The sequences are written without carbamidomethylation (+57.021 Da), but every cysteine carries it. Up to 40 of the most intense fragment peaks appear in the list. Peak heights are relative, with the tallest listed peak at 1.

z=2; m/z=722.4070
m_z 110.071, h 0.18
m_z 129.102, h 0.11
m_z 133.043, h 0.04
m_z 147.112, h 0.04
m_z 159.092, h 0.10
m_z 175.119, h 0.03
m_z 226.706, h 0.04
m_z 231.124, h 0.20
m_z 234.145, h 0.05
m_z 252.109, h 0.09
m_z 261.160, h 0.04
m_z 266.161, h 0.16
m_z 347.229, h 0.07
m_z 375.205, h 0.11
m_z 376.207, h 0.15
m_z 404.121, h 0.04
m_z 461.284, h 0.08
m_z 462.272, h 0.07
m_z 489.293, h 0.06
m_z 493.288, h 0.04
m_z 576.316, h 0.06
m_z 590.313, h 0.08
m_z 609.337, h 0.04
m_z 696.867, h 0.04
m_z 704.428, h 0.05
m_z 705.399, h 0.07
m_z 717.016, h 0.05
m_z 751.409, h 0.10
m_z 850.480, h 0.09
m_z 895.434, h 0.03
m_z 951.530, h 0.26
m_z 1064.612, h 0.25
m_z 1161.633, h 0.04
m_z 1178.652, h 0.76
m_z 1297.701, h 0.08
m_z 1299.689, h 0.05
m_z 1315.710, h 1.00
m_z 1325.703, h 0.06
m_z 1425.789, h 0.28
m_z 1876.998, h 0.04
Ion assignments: 175.119 y1 +R; 751.409 y6; 376.207 y6^2; 850.480 y7 +V; 951.530 y8 +T; 1064.612 y9 +L; 1178.652 y10 +N; 1315.710 y11 +H; 266.161 b2 +KH; 493.288 b4 +NL; 1161.633 y10-NH3; 1297.701 y11-H2O; 252.109 int. HN; 110.071 imm H
Putative peptide: KHNLTVNLTTFR
Certainty: near certain
Modified residues: none; Molecular formula: C64H106N20O18; Calculated monoisotopic mass: 1442.7994 Da; Matched intensity: 63%; Backbone bonds with an ion: 7 of 11; Taxon: Homo sapiens; Residues whose order the peaks leave open: N7-F11

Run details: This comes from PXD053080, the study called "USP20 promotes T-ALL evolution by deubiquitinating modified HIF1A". The biological material was derived from Homo sapiens. Digestion: trypsin. Acquired on Orbitrap Exploris 480. The peak lists were processed by MaxQuant, which moves fragments of known charge to their 1+ m/z.